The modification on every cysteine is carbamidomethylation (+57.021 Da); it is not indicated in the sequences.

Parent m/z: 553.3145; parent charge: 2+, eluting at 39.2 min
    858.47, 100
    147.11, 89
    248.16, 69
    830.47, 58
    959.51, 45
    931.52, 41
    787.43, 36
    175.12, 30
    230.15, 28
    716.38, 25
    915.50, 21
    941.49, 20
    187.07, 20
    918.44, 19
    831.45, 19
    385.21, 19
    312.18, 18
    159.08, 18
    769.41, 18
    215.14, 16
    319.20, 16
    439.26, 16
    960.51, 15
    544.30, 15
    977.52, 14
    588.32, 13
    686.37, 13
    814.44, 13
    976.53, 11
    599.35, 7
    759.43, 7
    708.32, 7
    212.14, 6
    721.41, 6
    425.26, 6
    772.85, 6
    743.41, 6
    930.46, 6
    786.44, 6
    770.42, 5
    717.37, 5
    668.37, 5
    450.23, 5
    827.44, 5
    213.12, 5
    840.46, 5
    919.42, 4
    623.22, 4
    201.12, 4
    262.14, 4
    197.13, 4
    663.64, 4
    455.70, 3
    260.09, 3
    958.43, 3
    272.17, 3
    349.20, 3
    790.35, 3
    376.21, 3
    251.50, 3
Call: LDRLTSTATK
Reliability: 0.99
Modifications: none | Chemical formula: C46H84N14O17 | Theoretical neutral mass: 1104.6139 Da | Backbone bonds with an ion: 7 of 9 | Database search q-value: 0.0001 | From protein: Prolyl 4-hydroxylase subunit alpha-1 (P4HA1, P13674) | Protein positions: 63-72 | Organism: Homo sapiens | Residues whose order the peaks leave open: L1-D2, L4-T5
Fragment ions: y1 at 147.11 | int LT-H2O at 197.13 | a2 at 201.12 | int LT at 215.14 | y2-H2O at 230.15 | y2 at 248.16 | y3 at 319.20 | b3 at 385.21 | y8++ at 439.26 | parent-H2O++ at 544.30 | b5 at 599.35 | b6-H2O at 668.37 | b6 at 686.37 | y7 at 721.41 | a7 at 759.43 | b7-H2O at 769.41 | b7 at 787.43 | a8 at 830.47 | b8-H2O at 840.46 | b8 at 858.47 | a9 at 931.52 | b9 at 959.51

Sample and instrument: The sample was prepared from Homo sapiens. The study asks how loss of the E3 ubiquitin ligase TRAF7, mutated in meningioma, rewires the proteome of primary meningeal cells. These shotgun proteome runs likely compare TRAF7 knockdown (shTRAF7) with GFP control knockdown (shGFP), in triplicate. Recorded for this sample: material: primary meningeal cells; extract: tryptic digest, total proteome. Protease for the digest: trypsin. The experiment used Q Exactive HF as its mass spectrometer.